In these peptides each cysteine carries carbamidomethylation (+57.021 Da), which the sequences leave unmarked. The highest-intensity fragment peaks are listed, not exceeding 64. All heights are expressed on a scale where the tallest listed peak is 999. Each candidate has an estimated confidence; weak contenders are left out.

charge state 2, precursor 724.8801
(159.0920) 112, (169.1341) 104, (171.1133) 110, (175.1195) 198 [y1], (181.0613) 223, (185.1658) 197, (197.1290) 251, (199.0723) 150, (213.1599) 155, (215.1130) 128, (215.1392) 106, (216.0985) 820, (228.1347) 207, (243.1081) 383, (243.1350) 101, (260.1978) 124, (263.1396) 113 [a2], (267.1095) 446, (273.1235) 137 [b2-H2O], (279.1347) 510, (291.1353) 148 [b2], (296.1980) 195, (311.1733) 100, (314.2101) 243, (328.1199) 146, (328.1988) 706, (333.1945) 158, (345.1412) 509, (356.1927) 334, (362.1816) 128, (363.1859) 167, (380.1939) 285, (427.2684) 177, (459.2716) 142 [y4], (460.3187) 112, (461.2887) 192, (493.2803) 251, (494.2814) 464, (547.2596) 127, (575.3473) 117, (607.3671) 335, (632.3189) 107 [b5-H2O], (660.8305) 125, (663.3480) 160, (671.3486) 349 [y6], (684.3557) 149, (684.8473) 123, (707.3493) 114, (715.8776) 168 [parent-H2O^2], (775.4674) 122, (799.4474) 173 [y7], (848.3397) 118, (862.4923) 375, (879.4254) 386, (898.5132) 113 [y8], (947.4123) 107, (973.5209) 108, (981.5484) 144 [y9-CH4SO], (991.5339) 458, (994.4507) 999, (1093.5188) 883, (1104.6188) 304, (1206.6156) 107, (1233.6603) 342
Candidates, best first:
1) (ac)-TFIM(ox)VKPDGVQR (prob. 0.30)
Measured neutral mass: 1447.746 Da

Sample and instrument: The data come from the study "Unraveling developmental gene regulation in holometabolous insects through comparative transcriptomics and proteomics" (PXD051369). The sample comes from Bombyx mori. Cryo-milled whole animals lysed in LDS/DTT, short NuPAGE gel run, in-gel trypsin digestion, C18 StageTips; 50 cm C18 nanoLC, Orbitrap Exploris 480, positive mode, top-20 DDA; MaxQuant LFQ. Experimental condition: material: whole animal; time: pupa, day 3 post-pupation; stage: pupa. The proteins were cleaved with trypsin. Run on Orbitrap Exploris 480, fragmented with HCD.